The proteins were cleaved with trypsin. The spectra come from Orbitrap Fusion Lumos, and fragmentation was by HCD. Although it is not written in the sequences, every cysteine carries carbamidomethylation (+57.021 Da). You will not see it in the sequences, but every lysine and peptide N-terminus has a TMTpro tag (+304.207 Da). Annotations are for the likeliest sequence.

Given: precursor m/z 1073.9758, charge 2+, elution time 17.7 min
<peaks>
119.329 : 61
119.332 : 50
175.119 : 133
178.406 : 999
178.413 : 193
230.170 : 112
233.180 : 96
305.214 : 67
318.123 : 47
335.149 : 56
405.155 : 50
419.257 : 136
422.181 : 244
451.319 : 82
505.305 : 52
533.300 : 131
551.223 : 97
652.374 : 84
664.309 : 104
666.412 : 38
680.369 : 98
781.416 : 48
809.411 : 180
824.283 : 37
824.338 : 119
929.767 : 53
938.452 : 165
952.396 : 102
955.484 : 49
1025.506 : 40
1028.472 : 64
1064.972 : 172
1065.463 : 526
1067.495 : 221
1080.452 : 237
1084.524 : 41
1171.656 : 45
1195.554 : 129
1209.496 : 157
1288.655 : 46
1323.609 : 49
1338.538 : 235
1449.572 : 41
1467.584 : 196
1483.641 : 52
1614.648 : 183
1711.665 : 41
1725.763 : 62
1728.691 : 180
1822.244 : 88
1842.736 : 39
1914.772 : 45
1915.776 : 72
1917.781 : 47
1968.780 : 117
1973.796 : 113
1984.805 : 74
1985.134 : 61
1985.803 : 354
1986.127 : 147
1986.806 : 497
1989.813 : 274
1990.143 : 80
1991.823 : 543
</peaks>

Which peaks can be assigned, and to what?
175.119: y1
335.149: y2
422.181: y3
551.223: y4
664.309: y5
824.338: y6
952.396: y7
1080.452: y8
1209.496: y9
1338.538: y10
1467.584: y11
1614.648: y12
1728.691: y13
419.257: b1
533.300: b2
680.369: b3
809.411: b4
938.452: b5
1067.495: b6
1195.554: b7
1323.609: b8
1483.641: b9
1725.763: b11
318.123: y2-NH3
405.155: y3-NH3
1449.572: y11-H2O
1711.665: y13-NH3
505.305: a2
652.374: a3
781.416: a4
1064.972: prec-H2O++
1065.463: prec-NH3++
305.214: cleaved tag

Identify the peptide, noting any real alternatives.
#1 NNFEEEQQCLESCR [0.99]

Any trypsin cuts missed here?
No missed cleavages.

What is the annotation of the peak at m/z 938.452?
At m/z 938.452 the ion is b5, which denotes the first 5 residues (NNFEE), charge 1+.

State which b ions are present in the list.
b1, b2, b3, b4, b5, b6, b7, b8, b9 and b11.

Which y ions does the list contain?
y1, y2, y3, y4, y5, y6, y7, y8, y9, y10, y11, y12 and y13.